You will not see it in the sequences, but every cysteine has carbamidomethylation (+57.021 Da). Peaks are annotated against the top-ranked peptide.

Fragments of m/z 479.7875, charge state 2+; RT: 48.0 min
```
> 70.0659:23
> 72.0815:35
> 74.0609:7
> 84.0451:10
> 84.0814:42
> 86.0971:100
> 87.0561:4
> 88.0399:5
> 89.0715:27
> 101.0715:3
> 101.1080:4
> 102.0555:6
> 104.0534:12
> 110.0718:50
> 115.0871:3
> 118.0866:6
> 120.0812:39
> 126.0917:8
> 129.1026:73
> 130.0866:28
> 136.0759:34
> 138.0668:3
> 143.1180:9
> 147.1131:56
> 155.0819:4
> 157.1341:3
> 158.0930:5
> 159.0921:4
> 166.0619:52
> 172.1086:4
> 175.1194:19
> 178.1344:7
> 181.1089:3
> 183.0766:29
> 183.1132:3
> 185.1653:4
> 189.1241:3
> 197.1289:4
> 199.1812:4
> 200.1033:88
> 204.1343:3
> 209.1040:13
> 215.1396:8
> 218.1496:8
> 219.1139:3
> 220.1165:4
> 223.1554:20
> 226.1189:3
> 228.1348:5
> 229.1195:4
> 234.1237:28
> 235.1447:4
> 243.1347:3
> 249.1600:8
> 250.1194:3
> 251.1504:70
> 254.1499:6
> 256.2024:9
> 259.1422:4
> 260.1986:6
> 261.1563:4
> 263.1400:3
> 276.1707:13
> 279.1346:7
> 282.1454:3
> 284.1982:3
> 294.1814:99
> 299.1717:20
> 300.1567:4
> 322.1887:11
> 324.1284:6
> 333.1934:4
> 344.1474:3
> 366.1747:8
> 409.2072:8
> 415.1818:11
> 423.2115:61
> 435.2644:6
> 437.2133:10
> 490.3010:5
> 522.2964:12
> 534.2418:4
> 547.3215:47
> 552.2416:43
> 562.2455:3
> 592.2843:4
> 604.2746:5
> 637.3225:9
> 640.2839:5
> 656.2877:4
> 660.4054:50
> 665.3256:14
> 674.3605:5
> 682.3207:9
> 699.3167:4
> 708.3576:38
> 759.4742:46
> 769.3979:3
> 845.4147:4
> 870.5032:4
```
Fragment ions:
  175.1194 y1
  276.1707 y2
  490.3010 y4
  547.3215 y5
  660.4054 y6
  759.4742 y7
  200.1033 b2
  299.1717 b3
  158.0930 y1-NH3
  259.1422 y2-NH3
  870.5032 y8-NH3
  435.2644 y8-H2O 2+
  183.0766 b2-NH3
  282.1454 b3-NH3
  172.1086 a2
  72.0815 Imm-V
  74.0609 Imm-T
  84.0451 Imm-Q-NH3
  86.0971 Imm-L/I
  101.0715 Imm-Q
Best candidate: AQVLGTLTR [0.99]
Modifications: none; Formula: C41H75N13O13; Intensity explained: 30%; Bonds covered: 6 of 8; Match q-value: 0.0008; Source protein: UDP-N-acetylmuramate--L-alanine ligase (murC, D8DUA0); Species: Segatella baroniae; Neutral mass: 957.560 Da; Residues whose order the peaks leave open: A1-Q2, T6-L7
Looks chimeric with: IHADLDFK/2 at m/z 479.75, with y1 147.1131, b2 251.1504, y2 294.1814, b3 322.1887, y3 409.2072, b4 437.2133, y4 522.2964, y5 637.3225, b6 665.3256, y6 708.3576, y7 845.4147

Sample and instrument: The analysed material came from Segatella baroniae B14. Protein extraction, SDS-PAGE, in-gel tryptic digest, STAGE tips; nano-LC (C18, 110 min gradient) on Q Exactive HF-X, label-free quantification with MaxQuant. Recorded for this sample: strain: B14; material: cells; medium: M2-B. Digestion: trypsin. Fragmentation was done with HCD.